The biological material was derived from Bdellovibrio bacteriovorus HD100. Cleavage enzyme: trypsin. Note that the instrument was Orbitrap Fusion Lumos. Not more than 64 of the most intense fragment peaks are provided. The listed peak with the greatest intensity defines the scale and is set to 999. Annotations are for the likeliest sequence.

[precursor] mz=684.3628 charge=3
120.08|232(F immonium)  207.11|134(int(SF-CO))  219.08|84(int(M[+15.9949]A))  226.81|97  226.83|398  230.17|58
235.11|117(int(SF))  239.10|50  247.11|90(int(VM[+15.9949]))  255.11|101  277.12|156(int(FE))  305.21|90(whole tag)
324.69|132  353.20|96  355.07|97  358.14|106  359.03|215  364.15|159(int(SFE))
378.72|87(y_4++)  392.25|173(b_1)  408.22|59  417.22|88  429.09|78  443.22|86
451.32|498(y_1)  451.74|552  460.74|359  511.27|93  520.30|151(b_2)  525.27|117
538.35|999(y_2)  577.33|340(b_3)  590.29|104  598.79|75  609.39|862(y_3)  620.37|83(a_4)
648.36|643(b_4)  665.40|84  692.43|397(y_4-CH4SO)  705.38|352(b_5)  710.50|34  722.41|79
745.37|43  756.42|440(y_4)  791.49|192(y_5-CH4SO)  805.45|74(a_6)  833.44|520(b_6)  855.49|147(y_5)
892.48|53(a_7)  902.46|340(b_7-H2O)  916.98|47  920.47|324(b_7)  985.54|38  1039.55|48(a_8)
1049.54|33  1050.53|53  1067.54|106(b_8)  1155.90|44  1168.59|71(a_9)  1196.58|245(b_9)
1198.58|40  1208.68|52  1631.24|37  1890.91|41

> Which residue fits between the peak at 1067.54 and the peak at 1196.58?
With a residue mass of 129.04, glutamate (E) matches the gap of 129.04.

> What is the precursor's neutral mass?
Evaluating 3 × (m/z − 1.00728) gives 2050.067 Da.

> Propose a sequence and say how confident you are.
{"[+304.2071]-SQGAGQSFEVM[+15.9949]ASK[+304.2071]": "99%"}